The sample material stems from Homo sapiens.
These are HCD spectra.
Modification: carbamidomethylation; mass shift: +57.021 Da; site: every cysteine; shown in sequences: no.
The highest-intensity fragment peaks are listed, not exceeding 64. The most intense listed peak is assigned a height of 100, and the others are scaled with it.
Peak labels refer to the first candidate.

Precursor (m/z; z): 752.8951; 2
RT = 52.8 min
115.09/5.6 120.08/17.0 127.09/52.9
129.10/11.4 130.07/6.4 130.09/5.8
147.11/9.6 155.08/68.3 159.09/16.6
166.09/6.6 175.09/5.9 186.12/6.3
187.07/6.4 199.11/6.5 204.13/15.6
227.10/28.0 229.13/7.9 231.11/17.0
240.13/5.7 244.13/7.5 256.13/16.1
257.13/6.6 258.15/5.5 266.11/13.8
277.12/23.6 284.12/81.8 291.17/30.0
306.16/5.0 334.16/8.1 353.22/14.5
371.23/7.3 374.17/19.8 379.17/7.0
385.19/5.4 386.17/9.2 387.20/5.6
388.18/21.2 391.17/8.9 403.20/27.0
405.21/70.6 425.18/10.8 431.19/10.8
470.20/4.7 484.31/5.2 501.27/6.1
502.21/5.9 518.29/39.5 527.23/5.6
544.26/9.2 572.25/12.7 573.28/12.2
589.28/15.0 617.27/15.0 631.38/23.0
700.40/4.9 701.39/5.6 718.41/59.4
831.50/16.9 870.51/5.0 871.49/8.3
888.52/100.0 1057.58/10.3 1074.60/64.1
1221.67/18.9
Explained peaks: 147.11 -> y1 | 204.13 -> y2 | 291.17 -> y3 | 405.21 -> y4 | 518.29 -> y5 | 631.38 -> y6 | 718.41 -> y7 | 831.50 -> y8 | 888.52 -> y9 | 1074.60 -> y10 | 1221.67 -> y11 | 155.08 -> b2 | 284.12 -> b3 | 431.19 -> b4 | 617.27 -> b5 | 129.10 -> y1-H2O | 130.09 -> y1-NH3 | 186.12 -> y2-H2O | 387.20 -> y4-H2O | 388.18 -> y4-NH3 | 501.27 -> y5-NH3 | 700.40 -> y7-H2O | 701.39 -> y7-NH3 | 870.51 -> y9-H2O | 871.49 -> y9-NH3 | 1057.58 -> y10-NH3 | 266.11 -> b3-H2O | 127.09 -> a2 | 256.13 -> a3 | 403.20 -> a4 | 589.28 -> a5 | 199.11 -> internal-PE-CO | 227.10 -> internal-PE | 240.13 -> internal-GLS-H2O | 258.15 -> internal-GLS | 277.12 -> internal-EF | 306.16 -> internal-FW-CO | 334.16 -> internal-FW | 371.23 -> internal-GLSL | 374.17 -> internal-PEF | 391.17 -> internal-FWG | 120.08 -> immonium F | 159.09 -> immonium W
Candidates:
1) GPEFWGLSLINSGK 99%
Formula: C70H105N17O20
Backbone bonds with an ion: 12 of 13
From protein: Zinc finger and SCAN domain-containing protein 20 (ZSCAN20, P17040)
Residues: 271-284
Observed mass: 1503.776 Da